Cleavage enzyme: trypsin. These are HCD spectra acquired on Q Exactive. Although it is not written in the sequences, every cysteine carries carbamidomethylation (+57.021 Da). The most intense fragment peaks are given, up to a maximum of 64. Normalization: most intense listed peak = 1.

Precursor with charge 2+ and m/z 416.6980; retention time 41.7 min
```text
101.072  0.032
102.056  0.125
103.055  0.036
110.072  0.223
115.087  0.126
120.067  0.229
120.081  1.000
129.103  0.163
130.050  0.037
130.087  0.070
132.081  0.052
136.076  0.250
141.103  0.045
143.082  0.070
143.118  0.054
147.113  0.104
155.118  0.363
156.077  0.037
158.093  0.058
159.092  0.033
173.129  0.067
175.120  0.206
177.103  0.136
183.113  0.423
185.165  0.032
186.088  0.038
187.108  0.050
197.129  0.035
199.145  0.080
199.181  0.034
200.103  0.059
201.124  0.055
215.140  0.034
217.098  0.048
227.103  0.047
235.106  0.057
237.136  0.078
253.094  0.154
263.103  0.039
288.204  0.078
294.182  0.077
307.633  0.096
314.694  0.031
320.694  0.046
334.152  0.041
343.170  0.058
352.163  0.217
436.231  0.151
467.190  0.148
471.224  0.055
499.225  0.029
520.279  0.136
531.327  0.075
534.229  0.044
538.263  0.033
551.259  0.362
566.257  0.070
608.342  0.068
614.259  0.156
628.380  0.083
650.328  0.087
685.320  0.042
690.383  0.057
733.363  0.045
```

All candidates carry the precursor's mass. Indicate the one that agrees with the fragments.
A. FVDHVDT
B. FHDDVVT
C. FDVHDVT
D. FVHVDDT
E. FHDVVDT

Candidate C, FDVHDVT. Ion types: b and y; matched: 4 for A, 4 for B, 7 for C, 2 for D and 3 for E.

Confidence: highly likely, 95%
Marked peaks:
| m/z | ion |
|---|---|
| 120.067 | y1 |
| 471.224 | y4 |
| 685.320 | y6 |
| 263.103 | b2 |
| 499.225 | b4 |
| 614.259 | b5 |
| 307.633 | b5(2+) |
| 102.056 | y1-H2O |
| 201.124 | y2-H2O |
| 334.152 | y6-H2O(2+) |
| 235.106 | a2 |
| 352.163 | internal DVH |
| 467.190 | internal DVHD |
| 110.072 | H immonium |
| 120.081 | F immonium |